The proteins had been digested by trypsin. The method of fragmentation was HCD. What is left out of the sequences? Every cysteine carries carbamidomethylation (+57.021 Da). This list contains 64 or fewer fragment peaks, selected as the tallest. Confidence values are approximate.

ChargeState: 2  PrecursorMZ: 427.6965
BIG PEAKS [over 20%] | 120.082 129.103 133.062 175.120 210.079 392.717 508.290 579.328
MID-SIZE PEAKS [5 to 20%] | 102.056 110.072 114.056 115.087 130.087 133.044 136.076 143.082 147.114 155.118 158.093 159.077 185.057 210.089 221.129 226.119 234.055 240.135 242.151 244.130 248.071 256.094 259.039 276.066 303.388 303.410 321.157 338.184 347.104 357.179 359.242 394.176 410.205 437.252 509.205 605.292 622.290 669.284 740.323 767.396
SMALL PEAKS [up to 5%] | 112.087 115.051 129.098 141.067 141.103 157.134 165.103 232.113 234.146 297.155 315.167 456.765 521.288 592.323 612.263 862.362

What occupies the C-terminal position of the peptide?
It is arginine (R).

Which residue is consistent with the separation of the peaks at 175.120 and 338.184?
It works out to 163.064, which fits tyrosine (Y) (residue mass 163.063).

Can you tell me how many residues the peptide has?
7 residues.

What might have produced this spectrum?
DCAAVYR (99%)

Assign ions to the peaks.
y5 = 579.33, y4 = 508.29, y1 = 175.12, y3 = 437.25, b2 = 276.07, y2-NH3 = 321.16, y2 = 338.18, a2 = 248.07, imm(Y) = 136.08, y1-NH3 = 158.09, b3 = 347.10, internal AAV = 242.15, imm(C(cam)) = 133.04, imm(R-NH3) = 112.09

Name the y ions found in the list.
y1, y2, y3, y4 and y5.

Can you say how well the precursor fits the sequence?
The mass error is +3.8 ppm, as the calculated m/z is 427.6949.

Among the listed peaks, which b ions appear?
b2 and b3.

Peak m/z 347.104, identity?
Peak at m/z 347.104, assigned b3: the first 3 residues (DCA), charge 1+.